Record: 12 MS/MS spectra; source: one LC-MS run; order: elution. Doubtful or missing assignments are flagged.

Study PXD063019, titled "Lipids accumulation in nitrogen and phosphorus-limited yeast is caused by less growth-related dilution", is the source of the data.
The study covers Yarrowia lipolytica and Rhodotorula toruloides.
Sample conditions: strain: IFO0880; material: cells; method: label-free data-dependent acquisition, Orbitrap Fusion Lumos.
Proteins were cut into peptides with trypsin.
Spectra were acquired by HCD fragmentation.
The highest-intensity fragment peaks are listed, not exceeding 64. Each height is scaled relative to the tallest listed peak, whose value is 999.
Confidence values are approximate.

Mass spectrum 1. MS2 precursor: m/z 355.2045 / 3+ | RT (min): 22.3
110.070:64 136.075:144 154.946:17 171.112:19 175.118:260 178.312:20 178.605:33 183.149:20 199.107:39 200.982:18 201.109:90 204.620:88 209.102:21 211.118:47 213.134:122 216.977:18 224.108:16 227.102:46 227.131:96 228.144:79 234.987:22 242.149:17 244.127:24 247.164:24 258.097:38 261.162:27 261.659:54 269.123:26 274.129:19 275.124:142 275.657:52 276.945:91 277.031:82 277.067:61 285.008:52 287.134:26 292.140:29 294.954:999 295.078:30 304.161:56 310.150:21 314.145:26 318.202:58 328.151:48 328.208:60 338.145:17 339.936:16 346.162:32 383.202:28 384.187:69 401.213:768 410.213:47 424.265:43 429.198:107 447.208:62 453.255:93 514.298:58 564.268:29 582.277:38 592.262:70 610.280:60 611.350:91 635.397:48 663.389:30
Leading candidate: ARQPPLPER
P(correct): 99%
Elemental formula: C46H78N16O13
Precursor mass error: -1.6 ppm
Intensity explained: 39%
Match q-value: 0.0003
Stretches of unproven order: A1-R2
What each peak is:
110.070 64 unknown
136.075 144 unknown
154.946 17 unknown
171.112 19 unknown
175.118 260 y1
178.312 20 unknown
178.605 33 b3++
183.149 20 unknown
199.107 39 unknown
200.982 18 unknown
201.109 90 y3++
204.620 88 unknown
209.102 21 unknown
211.118 47 b2-NH3
213.134 122 unknown
216.977 18 unknown
224.108 16 unknown
227.102 46 unknown
227.131 96 b4++
228.144 79 b2
234.987 22 unknown
242.149 17 unknown
244.127 24 unknown
247.164 24 unknown
258.097 38 unknown
261.162 27 unknown
261.659 54 unknown
269.123 26 unknown
274.129 19 unknown
275.124 142 unknown
275.657 52 b5++
276.945 91 unknown
277.031 82 unknown
277.067 61 unknown
285.008 52 unknown
287.134 26 y2-NH3
292.140 29 unknown
294.954 999 unknown
295.078 30 unknown
304.161 56 y2
310.150 21 unknown
314.145 26 unknown
318.202 58 unknown
328.151 48 unknown
328.208 60 a3
338.145 17 unknown
339.936 16 unknown
346.162 32 unknown
383.202 28 y3-H2O
384.187 69 y3-NH3
401.213 768 y3
410.213 47 unknown
424.265 43 unknown
429.198 107 unknown
447.208 62 unknown
453.255 93 b4
514.298 58 y4
564.268 29 unknown
582.277 38 unknown
592.262 70 unknown
610.280 60 unknown
611.350 91 y5
635.397 48 a6
663.389 30 b6

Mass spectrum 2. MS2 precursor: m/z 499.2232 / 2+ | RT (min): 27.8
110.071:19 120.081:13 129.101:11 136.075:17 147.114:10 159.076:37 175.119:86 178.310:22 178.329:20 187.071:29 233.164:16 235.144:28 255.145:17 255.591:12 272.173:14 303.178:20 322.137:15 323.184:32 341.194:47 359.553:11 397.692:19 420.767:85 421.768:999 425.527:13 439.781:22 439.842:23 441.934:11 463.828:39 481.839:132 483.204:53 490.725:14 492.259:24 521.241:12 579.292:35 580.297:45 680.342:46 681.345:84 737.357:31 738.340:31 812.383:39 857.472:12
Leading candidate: DAMTSGYPR
P(correct): 90%
Elemental formula: C41H64N12O15S
Precursor mass error: -1.6 ppm
Intensity explained: 14%
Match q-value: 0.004
Stretches of unproven order: D1-A2, G6-Y7
What each peak is:
110.071 19 unknown
120.081 13 unknown
129.101 11 unknown
136.075 17 Y immonium
147.114 10 unknown
159.076 37 a2
175.119 86 y1
178.310 22 unknown
178.329 20 unknown
187.071 29 b2
233.164 16 unknown
235.144 28 unknown
255.145 17 y2-NH3
255.591 12 unknown
272.173 14 y2
303.178 20 unknown
322.137 15 unknown
323.184 32 unknown
341.194 47 unknown
359.553 11 unknown
397.692 19 unknown
420.767 85 unknown
421.768 999 unknown
425.527 13 unknown
439.781 22 unknown
439.842 23 unknown
441.934 11 unknown
463.828 39 unknown
481.839 132 unknown
483.204 53 unknown
490.725 14 unknown
492.259 24 y4
521.241 12 unknown
579.292 35 y5
580.297 45 unknown
680.342 46 y6
681.345 84 unknown
737.357 31 unknown
738.340 31 unknown
812.383 39 unknown
857.472 12 unknown

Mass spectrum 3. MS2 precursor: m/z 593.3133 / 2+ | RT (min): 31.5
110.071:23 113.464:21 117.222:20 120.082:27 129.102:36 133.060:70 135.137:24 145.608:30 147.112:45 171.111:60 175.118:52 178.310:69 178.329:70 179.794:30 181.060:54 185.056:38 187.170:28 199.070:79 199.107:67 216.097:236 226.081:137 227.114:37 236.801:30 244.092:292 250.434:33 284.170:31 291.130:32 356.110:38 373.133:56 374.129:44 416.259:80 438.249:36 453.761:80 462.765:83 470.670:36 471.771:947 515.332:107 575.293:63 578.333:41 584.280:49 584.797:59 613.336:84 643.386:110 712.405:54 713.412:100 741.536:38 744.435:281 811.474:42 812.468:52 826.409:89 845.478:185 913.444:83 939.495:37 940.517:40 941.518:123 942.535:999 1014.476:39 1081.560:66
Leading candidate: NEPTTQVQIR
P(correct): 99%
Elemental formula: C49H84N16O18
Precursor mass error: -2.4 ppm
Intensity explained: 64%
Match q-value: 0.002
Stretches of unproven order: N1-E2, Q8-I9
What each peak is:
110.071 23 unknown
113.464 21 unknown
117.222 20 unknown
120.082 27 unknown
129.102 36 unknown
133.060 70 unknown
135.137 24 unknown
145.608 30 unknown
147.112 45 unknown
171.111 60 PT-CO internal
175.118 52 y1
178.310 69 unknown
178.329 70 unknown
179.794 30 unknown
181.060 54 unknown
185.056 38 unknown
187.170 28 unknown
199.070 79 unknown
199.107 67 PT internal
216.097 236 a2
226.081 137 b2-H2O
227.114 37 unknown
236.801 30 unknown
244.092 292 b2
250.434 33 unknown
284.170 31 unknown
291.130 32 unknown
356.110 38 unknown
373.133 56 unknown
374.129 44 unknown
416.259 80 y3
438.249 36 unknown
453.761 80 unknown
462.765 83 y8-H2O++
470.670 36 unknown
471.771 947 y8++
515.332 107 y4
575.293 63 unknown
578.333 41 unknown
584.280 49 unknown
584.797 59 prec-NH3++
613.336 84 unknown
643.386 110 y5
712.405 54 unknown
713.412 100 unknown
741.536 38 unknown
744.435 281 y6
811.474 42 unknown
812.468 52 unknown
826.409 89 unknown
845.478 185 y7
913.444 83 unknown
939.495 37 unknown
940.517 40 unknown
941.518 123 unknown
942.535 999 y8
1014.476 39 unknown
1081.560 66 unknown

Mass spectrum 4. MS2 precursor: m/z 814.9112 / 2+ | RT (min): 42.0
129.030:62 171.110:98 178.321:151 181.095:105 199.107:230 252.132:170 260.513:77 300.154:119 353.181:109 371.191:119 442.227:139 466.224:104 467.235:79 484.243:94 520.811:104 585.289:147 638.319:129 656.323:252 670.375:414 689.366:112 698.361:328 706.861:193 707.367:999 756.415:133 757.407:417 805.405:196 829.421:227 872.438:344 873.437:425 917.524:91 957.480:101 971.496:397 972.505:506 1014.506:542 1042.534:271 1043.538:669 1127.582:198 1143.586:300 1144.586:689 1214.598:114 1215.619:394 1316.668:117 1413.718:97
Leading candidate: VAEMALGGAGGGANAQVR
P(correct): 90%
Elemental formula: C66H113N23O23S
Precursor mass error: -1.3 ppm
Intensity explained: 12%
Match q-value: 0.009
Stretches of unproven order: V1-A2, M4-A5, G8-A9, G10-R18
What each peak is:
129.030 62 unknown
171.110 98 b2
178.321 151 unknown
181.095 105 unknown
199.107 230 unknown
252.132 170 unknown
260.513 77 unknown
300.154 119 b3
353.181 109 unknown
371.191 119 unknown
442.227 139 unknown
466.224 104 unknown
467.235 79 unknown
484.243 94 unknown
520.811 104 unknown
585.289 147 unknown
638.319 129 unknown
656.323 252 unknown
670.375 414 unknown
689.366 112 unknown
698.361 328 unknown
706.861 193 unknown
707.367 999 unknown
756.415 133 unknown
757.407 417 unknown
805.405 196 unknown
829.421 227 y9
872.438 344 unknown
873.437 425 unknown
917.524 91 unknown
957.480 101 y11
971.496 397 unknown
972.505 506 unknown
1014.506 542 y12
1042.534 271 unknown
1043.538 669 unknown
1127.582 198 y13
1143.586 300 unknown
1144.586 689 unknown
1214.598 114 unknown
1215.619 394 unknown
1316.668 117 unknown
1413.718 97 unknown
Probable co-eluting peptide: VDPTATAVDSPPETVK (2+), giving b7 656.323, y6 670.375, y7 757.407, y9 971.496, y10 1042.534, y11 1143.586

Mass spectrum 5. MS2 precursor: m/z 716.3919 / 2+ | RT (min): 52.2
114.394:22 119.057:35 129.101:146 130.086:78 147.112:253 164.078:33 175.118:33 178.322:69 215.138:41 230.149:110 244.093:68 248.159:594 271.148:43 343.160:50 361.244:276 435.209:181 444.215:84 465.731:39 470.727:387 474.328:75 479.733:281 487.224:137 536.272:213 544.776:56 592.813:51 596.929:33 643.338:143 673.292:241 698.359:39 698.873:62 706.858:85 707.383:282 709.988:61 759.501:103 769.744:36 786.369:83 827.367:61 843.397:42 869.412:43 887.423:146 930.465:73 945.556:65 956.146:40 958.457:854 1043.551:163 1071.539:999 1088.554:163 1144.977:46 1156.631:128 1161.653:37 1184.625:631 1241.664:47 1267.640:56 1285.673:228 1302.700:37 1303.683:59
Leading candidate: GGRTDADLTAIITK
P(correct): 99%
Elemental formula: C60H106N18O22
Precursor mass error: -2.6 ppm
Intensity explained: 85%
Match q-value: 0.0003
Stretches of unproven order: G1-R3, T4-D5, A6-D7
What each peak is:
114.394 22 unknown
119.057 35 unknown
129.101 146 y1-H2O
130.086 78 y1-NH3
147.112 253 y1
164.078 33 unknown
175.118 33 unknown
178.322 69 unknown
215.138 41 LT internal
230.149 110 y2-H2O
244.093 68 unknown
248.159 594 y2
271.148 43 b3
343.160 50 unknown
361.244 276 y3
435.209 181 b9-H2O++
444.215 84 b9++
465.731 39 unknown
470.727 387 b10-H2O++
474.328 75 y4
479.733 281 b10++
487.224 137 b5
536.272 213 b11++
544.776 56 unknown
592.813 51 b12++
596.929 33 unknown
643.338 143 b13++
673.292 241 b7
698.359 39 unknown
698.873 62 unknown
706.858 85 unknown
707.383 282 prec-H2O++
709.988 61 unknown
759.501 103 y7
769.744 36 unknown
786.369 83 b8
827.367 61 unknown
843.397 42 unknown
869.412 43 b9-H2O
887.423 146 b9
930.465 73 a10
945.556 65 y9
956.146 40 unknown
958.457 854 b10
1043.551 163 y10-NH3
1071.539 999 b11
1088.554 163 unknown
1144.977 46 unknown
1156.631 128 a12
1161.653 37 unknown
1184.625 631 b12
1241.664 47 unknown
1267.640 56 unknown
1285.673 228 b13
1302.700 37 unknown
1303.683 59 unknown

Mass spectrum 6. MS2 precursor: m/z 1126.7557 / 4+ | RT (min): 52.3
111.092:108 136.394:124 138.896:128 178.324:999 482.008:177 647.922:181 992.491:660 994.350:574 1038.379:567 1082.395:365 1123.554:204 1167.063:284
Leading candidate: [Gln->pyro-Glu]-QQSYDPFGTHDQQQQASNQSFDPYAAQHHAQPPQQQVQR
P(correct): 60%
What each peak is:
111.092 108 unknown
136.394 124 unknown
138.896 128 unknown
178.324 999 unknown
482.008 177 unknown
647.922 181 unknown
992.491 660 y17++
994.350 574 unknown
1038.379 567 unknown
1082.395 365 unknown
1123.554 204 y19++
1167.063 284 y20++

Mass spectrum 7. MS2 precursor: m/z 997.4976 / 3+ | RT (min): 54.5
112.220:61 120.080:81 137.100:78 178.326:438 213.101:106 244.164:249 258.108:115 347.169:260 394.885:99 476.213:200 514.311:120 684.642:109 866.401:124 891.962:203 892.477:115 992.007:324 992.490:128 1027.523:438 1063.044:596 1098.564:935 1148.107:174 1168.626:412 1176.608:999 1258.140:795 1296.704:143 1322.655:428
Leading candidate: FAQEYGVAAAAEASNDVKPTATGGAAQVAPK
P(correct): 90%
Elemental formula: C130H204N36O45
Precursor mass error: -2.4 ppm
Intensity explained: 82%
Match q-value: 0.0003
Stretches of unproven order: F1-Q3, A11-E12, A13-K18, P19-A29, P30-K31
What each peak is:
112.220 61 unknown
120.080 81 F immonium
137.100 78 unknown
178.326 438 unknown
213.101 106 unknown
244.164 249 y2
258.108 115 QE internal
347.169 260 b3
394.885 99 unknown
476.213 200 b4
514.311 120 unknown
684.642 109 unknown
866.401 124 b8
891.962 203 y19++
892.477 115 unknown
992.007 324 y21++
992.490 128 unknown
1027.523 438 y22++
1063.044 596 y23++
1098.564 935 y24++
1148.107 174 y25++
1168.626 412 y13
1176.608 999 y26++
1258.140 795 y27++
1296.704 143 unknown
1322.655 428 y28++

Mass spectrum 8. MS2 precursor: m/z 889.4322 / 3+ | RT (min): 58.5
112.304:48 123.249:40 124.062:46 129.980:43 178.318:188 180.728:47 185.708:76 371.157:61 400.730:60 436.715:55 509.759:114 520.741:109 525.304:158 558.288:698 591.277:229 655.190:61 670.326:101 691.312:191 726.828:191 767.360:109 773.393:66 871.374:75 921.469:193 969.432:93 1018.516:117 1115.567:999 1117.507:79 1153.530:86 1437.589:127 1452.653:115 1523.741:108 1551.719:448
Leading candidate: ARDAGAQPSDALC[Nethylmaleimide]AVPPPPSDPSPPK
P(correct): 90%
Elemental formula: C115H180N32O39S
Precursor mass error: -2.2 ppm
Intensity explained: 77%
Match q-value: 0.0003
Stretches of unproven order: A1-Q7, P8-D10, L12-C13, P18-D21, P22-K26
What each peak is:
112.304 48 unknown
123.249 40 unknown
124.062 46 unknown
129.980 43 unknown
178.318 188 unknown
180.728 47 unknown
185.708 76 unknown
371.157 61 PSDA internal
400.730 60 unknown
436.715 55 unknown
509.759 114 y10++
520.741 109 b11++
525.304 158 y5
558.288 698 y11++
591.277 229 PPPPSD internal
655.190 61 unknown
670.326 101 b7
691.312 191 b13++
726.828 191 b14++
767.360 109 b15-H2O++
773.393 66 unknown
871.374 75 unknown
921.469 193 y9
969.432 93 b10
1018.516 117 y10
1115.567 999 y11
1117.507 79 unknown
1153.530 86 unknown
1437.589 127 unknown
1452.653 115 b14
1523.741 108 unknown
1551.719 448 b15

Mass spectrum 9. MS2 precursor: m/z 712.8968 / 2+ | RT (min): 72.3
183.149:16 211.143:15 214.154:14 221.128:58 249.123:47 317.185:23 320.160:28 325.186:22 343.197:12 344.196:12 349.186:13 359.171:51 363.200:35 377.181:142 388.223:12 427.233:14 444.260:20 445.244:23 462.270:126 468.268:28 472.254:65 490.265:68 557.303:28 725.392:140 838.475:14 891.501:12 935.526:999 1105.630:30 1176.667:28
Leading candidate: TFAGIPLPAPSTPR
P(correct): 99%
Elemental formula: C66H105N17O18
Precursor mass error: -2.3 ppm
Intensity explained: 92%
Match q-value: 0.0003
Stretches of unproven order: T1-F2, P8-A9, P10-R14
What each peak is:
183.149 16 IP-CO internal
211.143 15 IP internal
214.154 14 unknown
221.128 58 a2
249.123 47 b2
317.185 23 unknown
320.160 28 b3
325.186 22 unknown
343.197 12 unknown
344.196 12 unknown
349.186 13 a4
359.171 51 b4-H2O
363.200 35 y7++
377.181 142 b4
388.223 12 unknown
427.233 14 unknown
444.260 20 unknown
445.244 23 unknown
462.270 126 a5
468.268 28 y9++
472.254 65 b5-H2O
490.265 68 b5
557.303 28 y5
725.392 140 y7
838.475 14 y8
891.501 12 unknown
935.526 999 y9
1105.630 30 y11
1176.667 28 y12

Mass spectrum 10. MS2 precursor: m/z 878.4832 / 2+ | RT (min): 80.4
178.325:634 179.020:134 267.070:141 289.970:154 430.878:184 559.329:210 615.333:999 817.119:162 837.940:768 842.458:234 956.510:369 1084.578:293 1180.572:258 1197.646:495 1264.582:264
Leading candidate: FAVQILQNGGIPELEK
P(correct): 90%
Elemental formula: C80H130N20O24
Precursor mass error: -2.8 ppm
Intensity explained: 49%
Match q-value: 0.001
Stretches of unproven order: F1-I5, G9-I11, P12-K16
What each peak is:
178.325 634 unknown
179.020 134 unknown
267.070 141 unknown
289.970 154 unknown
430.878 184 unknown
559.329 210 b5
615.333 999 y5
817.119 162 unknown
837.940 768 unknown
842.458 234 y8
956.510 369 y9
1084.578 293 y10
1180.572 258 unknown
1197.646 495 y11
1264.582 264 unknown

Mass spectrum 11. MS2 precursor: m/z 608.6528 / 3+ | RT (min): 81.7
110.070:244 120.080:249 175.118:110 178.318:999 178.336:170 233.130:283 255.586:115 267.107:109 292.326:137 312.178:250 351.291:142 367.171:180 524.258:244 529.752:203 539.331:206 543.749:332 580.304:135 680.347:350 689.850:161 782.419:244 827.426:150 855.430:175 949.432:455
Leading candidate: M[Oxidation]IALDPIGFGLGVPDHR
P(correct): 90%
Elemental formula: C82H130N22O23S
Precursor mass error: -1.9 ppm
Intensity explained: 38%
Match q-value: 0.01
Protein: BY PROTMAP: gi|472583336|gb|EMS20979.1| S-adenosylmethionine-dependent methyltransferase [Rhodosporidium toruloides NP11] gi|647401749|emb|CDR48104.1| RHTO0S16e01332g1_1 [Rhodosporidium toruloides] (FGENESH: predicted gene_2.270, A0A0K3C9M9)
Protein's organism: Rhodotorula toruloides
Stretches of unproven order: M1-I2, A3-G8, F9-L11, G12-V13, P14-D15
What each peak is:
110.070 244 H immonium
120.080 249 F immonium
175.118 110 y1
178.318 999 unknown
178.336 170 unknown
233.130 283 a2
255.586 115 unknown
267.107 109 unknown
292.326 137 unknown
312.178 250 y2
351.291 142 unknown
367.171 180 unknown
524.258 244 y4
529.752 203 unknown
539.331 206 unknown
543.749 332 unknown
580.304 135 unknown
680.347 350 y6
689.850 161 unknown
782.419 244 y15++
827.426 150 b8
855.430 175 unknown
949.432 455 unknown

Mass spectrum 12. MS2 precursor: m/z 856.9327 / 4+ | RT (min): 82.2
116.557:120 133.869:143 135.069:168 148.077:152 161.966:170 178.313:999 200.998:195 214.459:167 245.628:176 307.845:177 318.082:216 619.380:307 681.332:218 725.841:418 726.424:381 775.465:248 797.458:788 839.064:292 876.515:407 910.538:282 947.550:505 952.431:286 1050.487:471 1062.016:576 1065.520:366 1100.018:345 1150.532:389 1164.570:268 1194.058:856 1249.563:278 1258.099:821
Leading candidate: RVVSAVGGAIQSTVSDLRPEHLGTC[Nethylmaleimide]DVFEEK
P(correct): 60%
What each peak is:
116.557 120 unknown
133.869 143 unknown
135.069 168 unknown
148.077 152 unknown
161.966 170 unknown
178.313 999 unknown
200.998 195 unknown
214.459 167 unknown
245.628 176 unknown
307.845 177 unknown
318.082 216 unknown
619.380 307 unknown
681.332 218 unknown
725.841 418 unknown
726.424 381 b8
775.465 248 unknown
797.458 788 b9
839.064 292 y21+++
876.515 407 unknown
910.538 282 b10
947.550 505 unknown
952.431 286 unknown
1050.487 471 y17++
1062.016 576 unknown
1065.520 366 unknown
1100.018 345 y18++
1150.532 389 y19++
1164.570 268 unknown
1194.058 856 y20++
1249.563 278 y21-NH3++
1258.099 821 y21++